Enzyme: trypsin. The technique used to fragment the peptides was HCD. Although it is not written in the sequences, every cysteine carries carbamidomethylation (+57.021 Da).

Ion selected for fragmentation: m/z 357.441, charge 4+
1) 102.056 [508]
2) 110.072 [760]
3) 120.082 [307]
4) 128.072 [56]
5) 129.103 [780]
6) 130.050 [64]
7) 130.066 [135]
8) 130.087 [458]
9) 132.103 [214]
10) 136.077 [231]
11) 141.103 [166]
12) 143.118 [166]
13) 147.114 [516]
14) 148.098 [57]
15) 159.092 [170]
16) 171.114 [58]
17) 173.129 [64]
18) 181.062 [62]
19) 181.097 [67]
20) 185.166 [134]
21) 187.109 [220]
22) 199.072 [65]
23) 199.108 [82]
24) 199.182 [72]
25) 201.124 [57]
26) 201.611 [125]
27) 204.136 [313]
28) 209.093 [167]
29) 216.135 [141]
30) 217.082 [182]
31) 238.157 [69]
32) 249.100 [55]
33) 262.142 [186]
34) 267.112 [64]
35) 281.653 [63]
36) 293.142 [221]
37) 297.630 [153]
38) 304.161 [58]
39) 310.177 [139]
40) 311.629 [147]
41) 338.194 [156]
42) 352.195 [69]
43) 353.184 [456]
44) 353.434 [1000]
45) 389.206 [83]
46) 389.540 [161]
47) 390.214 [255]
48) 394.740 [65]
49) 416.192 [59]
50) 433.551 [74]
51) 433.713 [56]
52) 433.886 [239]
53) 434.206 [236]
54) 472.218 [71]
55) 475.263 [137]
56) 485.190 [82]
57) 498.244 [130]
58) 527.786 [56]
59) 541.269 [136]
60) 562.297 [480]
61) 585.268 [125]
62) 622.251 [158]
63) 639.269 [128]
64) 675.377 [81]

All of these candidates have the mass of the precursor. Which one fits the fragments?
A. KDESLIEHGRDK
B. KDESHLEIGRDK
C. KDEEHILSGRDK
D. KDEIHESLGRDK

C
Counting the matched b and y ions gives 8 for A, 8 for B, 14 for C and 10 for D.

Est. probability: 99%
Ions assigned: y1 147.11; y2 262.14; y4 475.26; y4 3+ 159.09; y5 562.30; y5 2+ 281.65; y6 675.38; y6 2+ 338.19; y7 2+ 394.74; y9 2+ 527.79; y9 3+ 352.20; y11 3+ 433.55; b5 639.27; b10 3+ 389.21; y1-H2O 129.10; y1-NH3 130.09; b4-NH3 485.19; b5-NH3 622.25; b5-NH3 2+ 311.63; a2 216.14; p-NH3 4+ 353.18; SGRD internal 416.19; immonium E 102.06; immonium H 110.07